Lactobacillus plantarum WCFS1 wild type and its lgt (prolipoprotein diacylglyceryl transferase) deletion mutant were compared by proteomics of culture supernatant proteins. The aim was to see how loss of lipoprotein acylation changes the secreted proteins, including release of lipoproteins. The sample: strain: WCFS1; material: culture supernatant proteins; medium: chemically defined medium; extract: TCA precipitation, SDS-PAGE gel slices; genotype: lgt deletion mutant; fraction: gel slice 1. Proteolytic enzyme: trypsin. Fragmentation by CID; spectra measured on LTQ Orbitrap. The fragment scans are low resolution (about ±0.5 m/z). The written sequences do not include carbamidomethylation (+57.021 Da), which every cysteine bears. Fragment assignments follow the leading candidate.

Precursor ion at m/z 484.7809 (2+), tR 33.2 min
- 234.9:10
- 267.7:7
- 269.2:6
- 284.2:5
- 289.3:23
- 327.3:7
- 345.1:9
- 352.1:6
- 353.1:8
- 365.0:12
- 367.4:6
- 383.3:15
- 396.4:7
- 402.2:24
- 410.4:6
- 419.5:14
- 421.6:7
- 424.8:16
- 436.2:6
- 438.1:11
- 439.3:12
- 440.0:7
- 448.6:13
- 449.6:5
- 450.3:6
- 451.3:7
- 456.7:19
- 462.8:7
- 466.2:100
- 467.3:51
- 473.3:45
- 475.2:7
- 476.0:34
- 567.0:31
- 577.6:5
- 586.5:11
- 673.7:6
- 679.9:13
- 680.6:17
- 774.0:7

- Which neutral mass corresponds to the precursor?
  From (m/z − 1.00728) × 2 we get 967.547 Da.

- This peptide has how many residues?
  It contains 9 residues.

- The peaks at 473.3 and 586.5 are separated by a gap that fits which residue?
  A gap of 113.2 fits leucine or isoleucine (L/I), residue mass 113.1.

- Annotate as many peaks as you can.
  473.3 -> y(4), 476.0 -> p-H2O++, 402.2 -> y(3), 289.3 -> y(2), 680.6 -> b(7), 383.3 -> b(4), 586.5 -> y(5), 673.7 -> y(6)

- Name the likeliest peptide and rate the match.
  {"(pyro)-QALSLAINR": "98%"}

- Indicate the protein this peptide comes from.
  Oligopeptide ABC transporter, substrate binding protein (oppA, F9UN51), residues 315 to 323.

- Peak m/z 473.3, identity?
  The peak at m/z 473.3 is assigned to y(4), which represents the last 4 residues (AINR), charge 1+.

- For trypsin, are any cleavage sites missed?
  Missed sites: 0.